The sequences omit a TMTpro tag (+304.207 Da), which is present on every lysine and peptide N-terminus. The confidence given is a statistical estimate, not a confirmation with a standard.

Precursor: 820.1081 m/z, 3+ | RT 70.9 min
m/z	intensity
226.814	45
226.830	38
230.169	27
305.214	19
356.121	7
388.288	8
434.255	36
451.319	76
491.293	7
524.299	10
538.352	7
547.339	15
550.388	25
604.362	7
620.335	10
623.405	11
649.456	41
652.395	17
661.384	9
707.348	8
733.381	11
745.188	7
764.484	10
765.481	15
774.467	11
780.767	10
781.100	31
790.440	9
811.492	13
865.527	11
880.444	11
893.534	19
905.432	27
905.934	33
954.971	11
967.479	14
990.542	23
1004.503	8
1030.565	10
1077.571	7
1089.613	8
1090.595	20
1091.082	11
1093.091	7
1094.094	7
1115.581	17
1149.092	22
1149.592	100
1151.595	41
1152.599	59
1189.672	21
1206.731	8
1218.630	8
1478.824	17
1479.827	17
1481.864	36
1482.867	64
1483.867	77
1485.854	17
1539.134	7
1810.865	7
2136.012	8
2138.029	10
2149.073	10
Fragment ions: 451.32 y1, 538.35 y2, 652.40 y3, 765.48 y4, 893.53 y6, 547.34 y8++, 733.38 b4, 880.44 b5, 967.48 b6, 1189.67 y9-H2O, 305.21 cleaved tag
Peptide call: QDNAFSLNGNSIGAINSK
ID confidence: 0.99
Modifications: only the fixed ones
Chemical formula: C93[13C]14H174N26[15N]4O35
Calculated mass: 2457.3109 Da
Cleavages seen: 9 of 17
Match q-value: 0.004
Organism: Bdellovibrio bacteriovorus
Observed mass: 2457.302 Da
Order taken from the database: Q1-A4, L7-N10, S11-I12, G13-A14
Looks chimeric with: EIGGLTDVVK/2 at m/z 820.00, with 550.39 y2, 604.36 b3, 649.46 y3, 661.38 b4, 764.48 y4, 774.47 b5, 865.53 y5, 990.54 b7, 1089.61 b8

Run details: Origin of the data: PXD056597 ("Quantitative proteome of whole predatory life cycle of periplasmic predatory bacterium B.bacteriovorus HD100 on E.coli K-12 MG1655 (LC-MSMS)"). The sample was taken from Bdellovibrio bacteriovorus HD100. Sample details: strain: HD100 and K-12 MG1655; material: cell pellet; genotype: wild type; medium: Ca/HEPES buffer. The protease here was trypsin. Mass spectrometer used: Orbitrap Fusion Lumos.